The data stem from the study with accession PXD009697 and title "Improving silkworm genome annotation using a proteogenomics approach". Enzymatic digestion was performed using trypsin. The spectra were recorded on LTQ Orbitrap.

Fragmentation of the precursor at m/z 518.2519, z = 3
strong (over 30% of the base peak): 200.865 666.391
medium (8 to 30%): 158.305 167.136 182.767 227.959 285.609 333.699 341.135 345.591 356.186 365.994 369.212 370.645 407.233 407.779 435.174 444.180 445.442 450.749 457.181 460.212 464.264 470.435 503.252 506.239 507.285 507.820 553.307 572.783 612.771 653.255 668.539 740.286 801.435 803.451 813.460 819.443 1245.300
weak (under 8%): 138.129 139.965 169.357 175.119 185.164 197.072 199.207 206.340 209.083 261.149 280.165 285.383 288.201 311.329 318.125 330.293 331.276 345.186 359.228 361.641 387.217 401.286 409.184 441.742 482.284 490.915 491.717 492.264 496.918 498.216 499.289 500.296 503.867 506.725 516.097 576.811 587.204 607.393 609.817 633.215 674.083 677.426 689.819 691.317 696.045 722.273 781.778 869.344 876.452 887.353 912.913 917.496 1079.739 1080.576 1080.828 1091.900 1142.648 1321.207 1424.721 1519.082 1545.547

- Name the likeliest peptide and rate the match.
  RPVQ(+0.98)ALFSQ(+0.98)DSM(+15.99)R
Estimated confidence: fairly confident, 95%

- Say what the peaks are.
  175.119 y(1), 409.184 y(3), 653.255 y(5), 740.286 y(6), 370.645 y(6)++, 887.353 y(7), 444.180 y(7)++, 553.307 b(5), 666.391 b(6), 333.699 b(6)++, 813.460 b(7), 407.233 b(7)++, 450.749 b(8)++, 572.783 b(10)++, 689.819 b(12)++, 345.186 y(3)-CH4SO, 460.212 y(4)-CH4SO, 318.125 y(5)-H2O++, 722.273 y(6)-H2O, 361.641 y(6)-H2O++, 869.344 y(7)-H2O, 435.174 y(7)-H2O++, 491.717 y(8)-H2O++, 464.264 b(4)-H2O, 441.742 b(8)-H2O++, 496.918 prec-CH4SO+++

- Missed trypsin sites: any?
  None present.

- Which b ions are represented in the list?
  b5, b6, b7, b8, b10 and b12.

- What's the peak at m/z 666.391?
  At m/z 666.391: b(6), corresponding to the first 6 residues (RPVQAL), charge 1+.